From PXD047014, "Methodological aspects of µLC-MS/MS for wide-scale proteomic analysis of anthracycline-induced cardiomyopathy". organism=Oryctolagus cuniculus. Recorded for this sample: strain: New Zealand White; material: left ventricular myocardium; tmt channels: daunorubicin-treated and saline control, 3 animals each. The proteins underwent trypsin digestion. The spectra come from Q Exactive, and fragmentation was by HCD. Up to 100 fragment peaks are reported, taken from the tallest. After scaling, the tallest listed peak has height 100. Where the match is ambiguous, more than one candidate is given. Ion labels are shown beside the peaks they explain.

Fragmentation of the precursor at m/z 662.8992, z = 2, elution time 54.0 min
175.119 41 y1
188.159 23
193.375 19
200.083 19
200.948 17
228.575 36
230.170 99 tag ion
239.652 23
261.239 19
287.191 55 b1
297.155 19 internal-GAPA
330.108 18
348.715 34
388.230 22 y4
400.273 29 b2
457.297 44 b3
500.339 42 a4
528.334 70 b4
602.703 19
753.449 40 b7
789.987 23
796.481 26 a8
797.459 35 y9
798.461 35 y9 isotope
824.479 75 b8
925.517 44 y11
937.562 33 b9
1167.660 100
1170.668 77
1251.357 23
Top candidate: [TMT6plex]-GLGAPAGALVGGR
Estimated probability: 0.99
Mods: a TMT 6/10/11-plex tag on the N-terminus; Monoisotopic mass: 1323.7826 Da; Precursor mass error: +1.0 ppm; Backbone bonds with an ion: 8 of 12; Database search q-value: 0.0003; From protein: Aromatic amino acid beta-eliminating lyase/threonine aldolase domain-containing protein (G1U159); Residues: 370-382; Organism: Oryctolagus cuniculus; Observed mass: 1323.784 Da; Order not shown by the fragments: P5-G7, V10-G12